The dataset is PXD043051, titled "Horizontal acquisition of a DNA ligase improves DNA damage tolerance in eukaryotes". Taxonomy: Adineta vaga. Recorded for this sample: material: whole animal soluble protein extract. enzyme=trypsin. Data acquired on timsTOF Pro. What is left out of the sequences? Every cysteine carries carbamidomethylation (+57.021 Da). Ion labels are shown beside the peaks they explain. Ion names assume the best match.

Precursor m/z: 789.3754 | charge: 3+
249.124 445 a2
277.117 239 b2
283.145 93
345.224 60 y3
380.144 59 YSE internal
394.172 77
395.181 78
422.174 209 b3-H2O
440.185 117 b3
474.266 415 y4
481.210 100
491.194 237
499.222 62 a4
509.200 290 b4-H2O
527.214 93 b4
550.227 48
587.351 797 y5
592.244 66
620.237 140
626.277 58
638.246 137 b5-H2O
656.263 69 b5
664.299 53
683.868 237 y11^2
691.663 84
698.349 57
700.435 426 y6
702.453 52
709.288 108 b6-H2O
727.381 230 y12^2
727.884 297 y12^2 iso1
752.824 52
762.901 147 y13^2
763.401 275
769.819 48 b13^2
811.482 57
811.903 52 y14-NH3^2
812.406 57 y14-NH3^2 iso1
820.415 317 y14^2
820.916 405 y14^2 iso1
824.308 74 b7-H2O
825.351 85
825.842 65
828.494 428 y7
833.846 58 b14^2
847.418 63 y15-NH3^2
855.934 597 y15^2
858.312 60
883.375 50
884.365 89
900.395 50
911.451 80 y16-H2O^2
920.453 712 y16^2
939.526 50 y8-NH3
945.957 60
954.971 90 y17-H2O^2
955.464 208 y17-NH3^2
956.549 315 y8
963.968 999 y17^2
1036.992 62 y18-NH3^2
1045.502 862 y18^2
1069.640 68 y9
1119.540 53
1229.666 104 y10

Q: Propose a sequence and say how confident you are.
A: EFYSEADASHCIQQILEAVR
Certainty: confident

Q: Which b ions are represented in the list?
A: b2, b3, b4, b5, b13 and b14.

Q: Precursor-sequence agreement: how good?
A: The theoretical value, m/z 789.3742, yields a relative error of +1.5 ppm.

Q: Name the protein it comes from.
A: calcium/calmodulin-dependent protein kinase (EDS130_LOCUS22156, A0A814S9Q5, Adineta ricciae), residues 116 to 135; the same sequence is also encoded elsewhere (other genes: 7).